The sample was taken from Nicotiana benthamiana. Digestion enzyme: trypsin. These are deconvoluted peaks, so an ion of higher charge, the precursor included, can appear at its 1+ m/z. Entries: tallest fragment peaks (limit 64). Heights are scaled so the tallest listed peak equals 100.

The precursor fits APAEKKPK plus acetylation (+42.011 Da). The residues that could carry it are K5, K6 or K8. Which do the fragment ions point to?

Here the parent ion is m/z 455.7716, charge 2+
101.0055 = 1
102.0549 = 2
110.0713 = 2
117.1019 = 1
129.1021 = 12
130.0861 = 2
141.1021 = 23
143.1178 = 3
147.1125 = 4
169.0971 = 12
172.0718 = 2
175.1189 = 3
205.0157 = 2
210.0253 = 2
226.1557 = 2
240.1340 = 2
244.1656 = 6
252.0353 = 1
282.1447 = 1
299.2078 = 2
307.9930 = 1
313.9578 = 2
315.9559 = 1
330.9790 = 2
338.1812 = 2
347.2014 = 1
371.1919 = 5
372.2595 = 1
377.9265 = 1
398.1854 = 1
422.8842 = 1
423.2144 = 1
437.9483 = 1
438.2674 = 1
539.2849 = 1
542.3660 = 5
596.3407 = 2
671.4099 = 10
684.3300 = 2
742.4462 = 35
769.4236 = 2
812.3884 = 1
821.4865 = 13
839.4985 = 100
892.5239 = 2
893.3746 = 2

Site: K5. Peptide: APAEK[+42.0106]KPK. K5 accounts for y3 at 372.2595 and b5 at 539.2849, which K6 cannot do. Fits K5, not K8: y1 at 147.1125, y2 at 244.1656 and y3 at 372.2595.

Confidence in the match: high
Matched peaks:
102.0549 imm(E)
129.1021 y1-H2O
130.0861 y1-NH3
141.1021 a2
143.1178 imm(K(ac))
147.1125 y1
169.0971 b2
226.1557 y2-H2O
240.1340 b3
244.1656 y2
299.2078 int K[+42.0106]K
371.1919 int AEK[+42.0106]
372.2595 y3
539.2849 b5
542.3660 y4
596.3407 int PAEK[+42.0106]K
671.4099 y5
742.4462 y6
821.4865 y7-H2O
839.4985 y7